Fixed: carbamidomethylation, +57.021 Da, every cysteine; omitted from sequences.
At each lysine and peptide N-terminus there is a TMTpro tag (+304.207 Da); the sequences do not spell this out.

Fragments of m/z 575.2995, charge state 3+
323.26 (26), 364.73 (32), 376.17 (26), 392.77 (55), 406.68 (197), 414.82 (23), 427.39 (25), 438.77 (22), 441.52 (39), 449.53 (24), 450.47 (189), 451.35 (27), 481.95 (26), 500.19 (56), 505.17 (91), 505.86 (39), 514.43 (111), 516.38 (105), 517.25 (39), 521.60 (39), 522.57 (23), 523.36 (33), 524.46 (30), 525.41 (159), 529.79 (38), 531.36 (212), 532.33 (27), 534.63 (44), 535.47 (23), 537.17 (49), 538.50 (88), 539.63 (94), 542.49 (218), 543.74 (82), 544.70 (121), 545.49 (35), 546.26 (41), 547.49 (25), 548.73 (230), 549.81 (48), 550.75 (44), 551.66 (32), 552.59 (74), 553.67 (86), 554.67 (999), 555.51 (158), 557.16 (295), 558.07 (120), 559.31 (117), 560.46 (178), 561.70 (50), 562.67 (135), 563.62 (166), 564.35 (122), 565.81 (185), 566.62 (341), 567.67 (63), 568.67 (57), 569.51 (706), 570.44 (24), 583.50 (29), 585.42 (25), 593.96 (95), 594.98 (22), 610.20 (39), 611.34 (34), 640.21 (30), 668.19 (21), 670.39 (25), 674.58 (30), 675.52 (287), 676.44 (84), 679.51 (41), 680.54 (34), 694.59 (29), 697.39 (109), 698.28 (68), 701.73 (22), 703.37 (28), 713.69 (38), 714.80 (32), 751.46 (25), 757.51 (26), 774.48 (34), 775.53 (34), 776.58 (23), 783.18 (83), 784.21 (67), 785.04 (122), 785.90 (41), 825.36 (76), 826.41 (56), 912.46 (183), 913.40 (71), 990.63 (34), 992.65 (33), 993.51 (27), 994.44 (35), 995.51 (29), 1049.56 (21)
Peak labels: 450.47 b6^2; 514.43 b7^2; 523.36 y5; 525.41 y10^2; 569.51 prec-H2O^3; 675.52 b4; 676.44 b4 isotope; 697.39 y7; 825.36 y8; 912.46 y9; 913.40 y9 isotope; 1049.56 y10
Candidate: SAVLHSQSSSSSSR - almost certain, 98%
Modifications: only the fixed ones | Calculated mass: 1722.8821 Da | Share of listed intensity explained: 23% | Backbone bonds with an ion: 5 of 13 | Protein: Chromodomain-helicase-DNA-binding protein 1-like (CHD1L, Q86WJ1) | Taxon: Homo sapiens | Measured neutral mass: 1722.877 Da | Order taken from the database: S1-L4, S10-R14

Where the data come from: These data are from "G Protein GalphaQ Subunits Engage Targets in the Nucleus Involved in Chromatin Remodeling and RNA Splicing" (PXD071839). Sample from Homo sapiens. Sample details: strain: HEK293A; material: cells; extract: streptavidin pulldown of biotinylated proteins; multiplexed conditions: Galphaq(Q209L)-TurboID, Galphaq(wild type)-TurboID, TurboID-CaaX control. Protease: trypsin. MS2 spectra: CID, acquired on Orbitrap Fusion. Fragment tolerance: 0.5 m/z.